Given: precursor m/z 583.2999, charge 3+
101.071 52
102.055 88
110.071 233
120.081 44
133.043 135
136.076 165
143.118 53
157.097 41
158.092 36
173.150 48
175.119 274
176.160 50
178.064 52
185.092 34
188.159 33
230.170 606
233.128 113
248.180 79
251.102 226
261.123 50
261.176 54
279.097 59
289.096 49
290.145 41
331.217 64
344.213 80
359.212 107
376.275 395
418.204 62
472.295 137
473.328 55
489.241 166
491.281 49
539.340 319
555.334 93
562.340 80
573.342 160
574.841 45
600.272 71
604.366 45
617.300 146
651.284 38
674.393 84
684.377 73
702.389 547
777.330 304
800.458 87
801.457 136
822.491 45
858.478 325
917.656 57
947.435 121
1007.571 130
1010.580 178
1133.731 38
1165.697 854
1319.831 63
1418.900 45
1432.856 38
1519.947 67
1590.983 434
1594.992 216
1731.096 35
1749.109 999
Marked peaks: 175.12 -> y1, 290.15 -> y2, 418.20 -> y3, 489.24 -> y4, 617.30 -> y5, 777.33 -> y6, 947.44 -> y8, 359.21 -> b1, 472.30 -> b2, 573.34 -> b3, 702.39 -> b4, 801.46 -> b5, 858.48 -> b6, 158.09 -> y1-NH3, 600.27 -> y5-NH3, 555.33 -> b3-H2O, 684.38 -> b4-H2O, 331.22 -> a1, 674.39 -> a4, 101.07 -> imm Q, 102.06 -> imm E, 133.04 -> imm C(cam), 230.17 -> cleaved tag
Best match: (tmt)-EITEVGLC(cam)QAQDR [secure, 99%]
Modifications: a TMT 6/10/11-plex tag on the N-terminus and carbamidomethylation on C8
Calculated mass: 1746.8773 Da
Precursor error: +0.3 ppm
Matched intensity: 40%
Bonds covered: 12 of 12
Source protein: Polyunsaturated fatty acid lipoxygenase ALOX12 (ALOX12, P18054)
Residues: 501-513
Taxon: Homo sapiens

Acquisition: Sample organism: Homo sapiens. Recorded for this sample: material: esophageal biopsy; multiplexed: Barrett's esophagus, paired adjacent normal and non-Barrett's control biopsies. The enzyme used for digestion was trypsin. For these measurements the instrument was Q Exactive HF-X. Fragments with a clear isotope pattern were recalculated as singly charged ions.